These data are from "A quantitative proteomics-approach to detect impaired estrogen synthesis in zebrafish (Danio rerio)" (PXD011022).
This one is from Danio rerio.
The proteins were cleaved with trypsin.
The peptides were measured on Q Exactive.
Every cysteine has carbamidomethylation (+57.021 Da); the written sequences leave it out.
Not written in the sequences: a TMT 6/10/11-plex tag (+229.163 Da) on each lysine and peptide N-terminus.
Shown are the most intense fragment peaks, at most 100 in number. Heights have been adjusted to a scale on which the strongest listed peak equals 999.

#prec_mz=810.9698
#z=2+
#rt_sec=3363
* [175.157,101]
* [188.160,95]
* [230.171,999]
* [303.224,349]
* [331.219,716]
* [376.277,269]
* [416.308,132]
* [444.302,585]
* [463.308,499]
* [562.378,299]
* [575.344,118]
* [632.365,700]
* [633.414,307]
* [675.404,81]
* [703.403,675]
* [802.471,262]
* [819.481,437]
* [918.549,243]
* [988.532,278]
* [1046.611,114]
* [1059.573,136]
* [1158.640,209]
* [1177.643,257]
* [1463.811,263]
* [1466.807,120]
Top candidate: TIMGAVGEAVSK, 0.99
Modifications: only the fixed ones | Formula: C65[13C]8H127N15[15N]2O21S | Calculated monoisotopic mass: 1619.9322 Da | Measured neutral mass: 1619.925 Da | Residues whose order the peaks leave open: G7-E8
Assignments:
intact tag: 230.171
a(1): 303.224
b(1): 331.219
y(1): 376.277
a(2): 416.308
b(2): 444.302
y(2): 463.308
y(3): 562.378
b(3): 575.344
b(4): 632.365
y(4): 633.414
a(5): 675.404
b(5): 703.403
b(6): 802.471
y(6): 819.481
y(7): 918.549
b(8): 988.532
y(9): 1046.611
b(9): 1059.573
b(10): 1158.640
y(10): 1177.643